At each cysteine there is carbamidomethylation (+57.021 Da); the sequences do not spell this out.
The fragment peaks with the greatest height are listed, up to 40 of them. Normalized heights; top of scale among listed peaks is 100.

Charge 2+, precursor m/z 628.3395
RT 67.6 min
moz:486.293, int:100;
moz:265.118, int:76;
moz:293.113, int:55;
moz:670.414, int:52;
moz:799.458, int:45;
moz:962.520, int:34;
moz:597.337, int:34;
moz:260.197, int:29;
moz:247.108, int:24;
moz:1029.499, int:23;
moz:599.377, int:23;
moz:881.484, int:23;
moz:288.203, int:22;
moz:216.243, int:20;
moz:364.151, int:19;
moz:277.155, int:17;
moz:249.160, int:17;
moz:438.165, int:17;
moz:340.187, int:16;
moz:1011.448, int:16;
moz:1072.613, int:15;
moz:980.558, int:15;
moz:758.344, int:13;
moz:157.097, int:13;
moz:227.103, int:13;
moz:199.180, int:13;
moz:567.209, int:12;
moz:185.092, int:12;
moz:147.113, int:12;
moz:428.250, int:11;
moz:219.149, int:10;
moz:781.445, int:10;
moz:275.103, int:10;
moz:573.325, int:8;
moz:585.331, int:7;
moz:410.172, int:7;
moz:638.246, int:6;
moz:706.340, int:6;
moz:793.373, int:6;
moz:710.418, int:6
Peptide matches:
1. LISAIYADYAR (confidence 60%)
Observed mass: 1254.664 Da
Peak annotations: [(1029.499, "y9"), (758.344, "y6"), (199.180, "a2")]
Probably co-isolated: EYYEALPELK (2+), giving y1 147.113, y2 260.197, b2 293.113, y4 486.293, y5 599.377, y6 670.414, y7 799.458, y8 962.520

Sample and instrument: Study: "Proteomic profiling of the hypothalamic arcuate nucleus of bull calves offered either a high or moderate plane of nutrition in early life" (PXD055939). Source organism: Bos taurus. Experimental condition: material: hypothalamic arcuate nucleus. Proteins were cut into peptides with trypsin. How were the spectra acquired? On Q Exactive HF, using HCD.